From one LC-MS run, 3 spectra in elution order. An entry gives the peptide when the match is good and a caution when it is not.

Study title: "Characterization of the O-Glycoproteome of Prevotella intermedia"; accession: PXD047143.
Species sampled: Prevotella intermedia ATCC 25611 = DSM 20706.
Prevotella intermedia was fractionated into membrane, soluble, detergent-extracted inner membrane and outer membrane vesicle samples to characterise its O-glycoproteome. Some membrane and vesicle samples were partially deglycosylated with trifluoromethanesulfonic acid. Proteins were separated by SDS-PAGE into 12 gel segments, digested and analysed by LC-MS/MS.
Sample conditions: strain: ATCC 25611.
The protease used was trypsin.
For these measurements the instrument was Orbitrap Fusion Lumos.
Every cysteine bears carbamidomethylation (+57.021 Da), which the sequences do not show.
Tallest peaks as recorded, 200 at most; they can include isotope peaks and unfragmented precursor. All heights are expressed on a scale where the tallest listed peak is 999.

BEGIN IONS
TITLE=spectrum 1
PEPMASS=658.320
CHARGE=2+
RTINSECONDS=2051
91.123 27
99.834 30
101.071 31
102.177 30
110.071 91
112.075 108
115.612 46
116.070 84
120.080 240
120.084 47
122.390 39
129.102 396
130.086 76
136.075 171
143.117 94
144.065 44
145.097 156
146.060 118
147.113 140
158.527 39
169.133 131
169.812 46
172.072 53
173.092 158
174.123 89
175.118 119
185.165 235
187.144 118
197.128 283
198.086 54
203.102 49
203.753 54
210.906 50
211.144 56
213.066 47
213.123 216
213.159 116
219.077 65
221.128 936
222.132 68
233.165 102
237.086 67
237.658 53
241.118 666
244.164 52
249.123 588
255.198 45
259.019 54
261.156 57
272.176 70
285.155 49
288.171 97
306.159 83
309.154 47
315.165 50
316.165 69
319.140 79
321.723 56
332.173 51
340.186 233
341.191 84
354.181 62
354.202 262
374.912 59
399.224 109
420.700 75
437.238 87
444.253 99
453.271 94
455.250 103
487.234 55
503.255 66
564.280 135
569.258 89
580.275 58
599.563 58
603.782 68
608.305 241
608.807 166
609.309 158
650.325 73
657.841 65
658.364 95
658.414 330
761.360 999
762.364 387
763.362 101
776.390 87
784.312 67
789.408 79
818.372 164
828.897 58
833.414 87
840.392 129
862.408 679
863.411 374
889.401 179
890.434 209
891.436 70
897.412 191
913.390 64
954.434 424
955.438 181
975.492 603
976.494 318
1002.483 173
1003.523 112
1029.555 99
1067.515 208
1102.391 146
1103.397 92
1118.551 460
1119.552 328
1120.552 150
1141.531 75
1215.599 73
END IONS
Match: TFLGGP(ox)YGM(ox)NVK (70%)
Neutral mass: 1314.625 Da
Peak labels: 120.080 is F immonium, 129.102 is y1-H2O, 130.086 is y1-NH3, 136.075 is Y immonium, 147.113 is y1, 221.128 is a2, 222.132 is a2 iso1, 249.123 is b2, 420.700 is y7++, 564.280 is y5, 776.390 is y7-CH4SO, 833.414 is y8-CH4SO, 840.392 is y7, 890.434 is y9-CH4SO, 891.436 is y9-CH4SO iso1, 897.412 is y8, 954.434 is y9, 955.438 is y9 iso1, 1003.523 is y10-CH4SO, 1067.515 is y10

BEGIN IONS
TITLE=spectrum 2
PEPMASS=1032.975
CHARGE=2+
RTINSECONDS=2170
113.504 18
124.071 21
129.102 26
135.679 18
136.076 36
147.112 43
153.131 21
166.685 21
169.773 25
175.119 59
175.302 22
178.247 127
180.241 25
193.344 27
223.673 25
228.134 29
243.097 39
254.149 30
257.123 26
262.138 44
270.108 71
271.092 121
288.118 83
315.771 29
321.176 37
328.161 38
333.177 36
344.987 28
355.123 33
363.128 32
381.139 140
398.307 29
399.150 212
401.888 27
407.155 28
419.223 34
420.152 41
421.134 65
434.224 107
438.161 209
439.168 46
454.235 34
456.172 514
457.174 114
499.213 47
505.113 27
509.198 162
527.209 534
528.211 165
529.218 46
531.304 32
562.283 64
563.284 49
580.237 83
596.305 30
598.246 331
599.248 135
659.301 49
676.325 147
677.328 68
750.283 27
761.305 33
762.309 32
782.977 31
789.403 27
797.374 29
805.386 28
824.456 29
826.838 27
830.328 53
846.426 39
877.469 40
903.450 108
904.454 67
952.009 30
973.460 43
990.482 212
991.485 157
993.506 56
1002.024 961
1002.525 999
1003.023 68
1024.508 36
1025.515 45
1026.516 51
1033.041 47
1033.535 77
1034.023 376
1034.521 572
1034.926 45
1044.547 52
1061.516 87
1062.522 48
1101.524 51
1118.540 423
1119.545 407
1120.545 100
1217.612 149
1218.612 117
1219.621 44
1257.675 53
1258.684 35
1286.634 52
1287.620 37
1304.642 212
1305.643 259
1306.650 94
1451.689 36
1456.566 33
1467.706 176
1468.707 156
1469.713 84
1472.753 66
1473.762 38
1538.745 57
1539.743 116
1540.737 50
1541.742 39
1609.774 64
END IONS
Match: (+26)-EDQGAAYSVGASGGLNQTADK (90%)
Neutral mass: 2063.935 Da | Residues the ladder does not order: E1-D2
Peak labels: 129.102 is y1-H2O, 136.076 is Y immonium, 147.112 is y1, 228.134 is int LN, 243.097 is a2, 257.123 is int QGA, 262.138 is y2, 270.108 is int TAD-H2O, 271.092 is b2, 288.118 is int TAD, 328.161 is int QGAA, 333.177 is y3, 381.139 is b3-H2O, 399.150 is b3, 434.224 is y4, 438.161 is b4-H2O, 439.168 is b4-H2O iso1, 456.172 is b4, 457.174 is b4 iso1, 499.213 is a5, 509.198 is b5-H2O, 527.209 is b5, 528.211 is b5 iso1, 529.218 is b5 iso2, 562.283 is y5, 563.284 is y5 iso1, 580.237 is b6-H2O, 598.246 is b6, 599.248 is b6 iso1, 659.301 is y6-NH3, 676.325 is y6, 677.328 is y6 iso1, 761.305 is b7, 762.309 is b7 iso1, 789.403 is y7, 805.386 is y17++, 830.328 is b8-H2O, 846.426 is y8, 903.450 is y9, 904.454 is y9 iso1, 973.460 is y10-NH3, 990.482 is y10, 991.485 is y10 iso1, 1061.516 is y11, 1062.522 is y11 iso1, 1101.524 is y12-NH3, 1118.540 is y12, 1119.545 is y12 iso1, 1120.545 is y12 iso2, 1217.612 is y13, 1218.612 is y13 iso1, 1219.621 is y13 iso2, 1286.634 is y14-H2O, 1287.620 is y14-NH3, 1304.642 is y14, 1305.643 is y14 iso1, 1306.650 is y14 iso2, 1467.706 is y15, 1468.707 is y15 iso1, 1469.713 is y15 iso2, 1538.745 is y16, 1609.774 is y17

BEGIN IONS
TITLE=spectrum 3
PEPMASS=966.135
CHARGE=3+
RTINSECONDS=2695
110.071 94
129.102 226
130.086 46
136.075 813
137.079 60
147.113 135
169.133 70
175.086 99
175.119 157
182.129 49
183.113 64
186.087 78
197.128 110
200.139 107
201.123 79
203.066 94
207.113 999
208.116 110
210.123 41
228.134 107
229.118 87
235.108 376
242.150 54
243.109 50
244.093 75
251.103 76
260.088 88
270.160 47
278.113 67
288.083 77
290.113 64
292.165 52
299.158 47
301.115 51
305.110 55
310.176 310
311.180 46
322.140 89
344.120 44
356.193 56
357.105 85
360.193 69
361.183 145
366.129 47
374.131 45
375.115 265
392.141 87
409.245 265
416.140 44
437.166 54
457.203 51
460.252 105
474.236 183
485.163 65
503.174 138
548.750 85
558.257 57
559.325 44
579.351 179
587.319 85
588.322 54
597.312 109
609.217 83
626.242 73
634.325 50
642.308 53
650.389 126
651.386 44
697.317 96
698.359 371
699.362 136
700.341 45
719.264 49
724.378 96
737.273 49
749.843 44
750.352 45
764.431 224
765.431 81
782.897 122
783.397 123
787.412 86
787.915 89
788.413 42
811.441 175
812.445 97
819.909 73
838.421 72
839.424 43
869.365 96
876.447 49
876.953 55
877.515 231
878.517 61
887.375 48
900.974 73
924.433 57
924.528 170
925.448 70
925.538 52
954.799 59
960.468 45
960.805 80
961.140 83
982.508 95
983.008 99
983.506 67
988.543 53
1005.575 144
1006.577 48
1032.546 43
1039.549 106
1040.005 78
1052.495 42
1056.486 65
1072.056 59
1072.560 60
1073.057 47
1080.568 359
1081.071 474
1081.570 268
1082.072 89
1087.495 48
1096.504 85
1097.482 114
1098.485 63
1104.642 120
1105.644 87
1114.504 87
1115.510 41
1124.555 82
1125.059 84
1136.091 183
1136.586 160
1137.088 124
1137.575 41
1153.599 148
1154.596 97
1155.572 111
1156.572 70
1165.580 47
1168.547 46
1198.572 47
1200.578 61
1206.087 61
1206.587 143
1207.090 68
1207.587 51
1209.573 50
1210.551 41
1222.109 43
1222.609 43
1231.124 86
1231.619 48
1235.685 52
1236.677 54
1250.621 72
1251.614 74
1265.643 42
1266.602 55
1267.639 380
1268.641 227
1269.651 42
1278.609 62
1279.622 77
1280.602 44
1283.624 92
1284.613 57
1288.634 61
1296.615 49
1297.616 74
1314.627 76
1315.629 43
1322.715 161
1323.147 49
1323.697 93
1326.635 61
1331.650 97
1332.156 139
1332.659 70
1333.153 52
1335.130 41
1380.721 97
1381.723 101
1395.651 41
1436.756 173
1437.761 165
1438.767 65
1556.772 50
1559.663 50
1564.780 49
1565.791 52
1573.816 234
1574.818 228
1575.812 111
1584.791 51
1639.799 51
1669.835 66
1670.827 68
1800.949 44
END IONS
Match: QVKD(me)E(me)NGDIDTSWINNDLITHVADR (30%); alternatively QVKDENGD(me)ID(me)TSWINNDLITHVADR (15%); alternatively QVKD(me)ENGD(me)IDTSWINNDLITHVADR (10%); alternatively QVKDE(me)NGD(me)IDTSWINNDLITHVADR (10%)
The doubt is over which residue is modified.
Neutral mass: 2895.383 Da
Peak labels, taking the likeliest candidate: 110.071 is H immonium, 175.119 is y1, 200.139 is a2, 210.123 is b2-H2O, 228.134 is b2, 299.158 is y5++, 361.183 is y3, 460.252 is y4, 597.312 is y5, 634.325 is y11++, 698.359 is y6, 699.362 is y6 iso1, 749.843 is b13-H2O++, 811.441 is y7, 812.445 is y7 iso1, 924.528 is y8, 925.538 is y8 iso1, 960.468 is prec-NH3+++, 960.805 is prec-NH3+++ iso1, 961.140 is prec-NH3+++ iso2, 1039.549 is y9, 1153.599 is y10, 1154.596 is y10 iso1, 1206.587 is y21++, 1207.090 is y21++ iso1, 1207.587 is y21++ iso2, 1250.621 is y11-NH3, 1251.614 is y11-NH3 iso1, 1267.639 is y11, 1268.641 is y11 iso1, 1269.651 is y11 iso2, 1326.635 is y23-NH3++, 1380.721 is y12, 1381.723 is y12 iso1